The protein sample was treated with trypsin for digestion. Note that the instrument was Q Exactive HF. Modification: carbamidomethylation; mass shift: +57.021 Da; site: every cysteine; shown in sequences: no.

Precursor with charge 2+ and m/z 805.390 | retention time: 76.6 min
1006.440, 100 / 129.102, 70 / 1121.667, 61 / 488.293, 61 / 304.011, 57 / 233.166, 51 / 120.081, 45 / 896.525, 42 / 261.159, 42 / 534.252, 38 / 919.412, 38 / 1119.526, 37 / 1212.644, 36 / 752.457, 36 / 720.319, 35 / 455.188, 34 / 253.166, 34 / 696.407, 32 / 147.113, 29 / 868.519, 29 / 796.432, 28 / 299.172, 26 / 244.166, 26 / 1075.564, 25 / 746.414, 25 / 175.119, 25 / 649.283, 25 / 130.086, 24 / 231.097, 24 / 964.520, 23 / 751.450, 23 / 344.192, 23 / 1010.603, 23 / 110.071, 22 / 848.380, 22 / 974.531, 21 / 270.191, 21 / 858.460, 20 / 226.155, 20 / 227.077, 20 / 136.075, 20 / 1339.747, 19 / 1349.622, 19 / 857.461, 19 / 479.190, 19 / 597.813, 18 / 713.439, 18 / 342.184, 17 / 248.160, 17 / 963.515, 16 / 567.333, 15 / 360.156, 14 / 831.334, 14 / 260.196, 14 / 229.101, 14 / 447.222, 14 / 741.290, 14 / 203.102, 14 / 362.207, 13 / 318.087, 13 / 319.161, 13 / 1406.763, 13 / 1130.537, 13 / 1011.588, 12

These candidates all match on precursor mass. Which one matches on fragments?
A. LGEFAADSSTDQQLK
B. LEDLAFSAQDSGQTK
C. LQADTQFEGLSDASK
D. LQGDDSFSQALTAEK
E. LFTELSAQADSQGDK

Option E.

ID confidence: 99%
Identified fragments: immonium F at 120.081 | y1-H2O at 129.102 | y1-NH3 at 130.086 | y1 at 147.113 | a2 at 233.166 | b2 at 261.159 | y3 at 319.161 | b3-H2O at 344.192 | b3 at 362.207 | y4 at 447.222 | y5 at 534.252 | y6 at 649.283 | y7 at 720.319 | y8 at 848.380 | y9 at 919.412 | y10 at 1006.440 | y11 at 1119.526 | y13 at 1349.622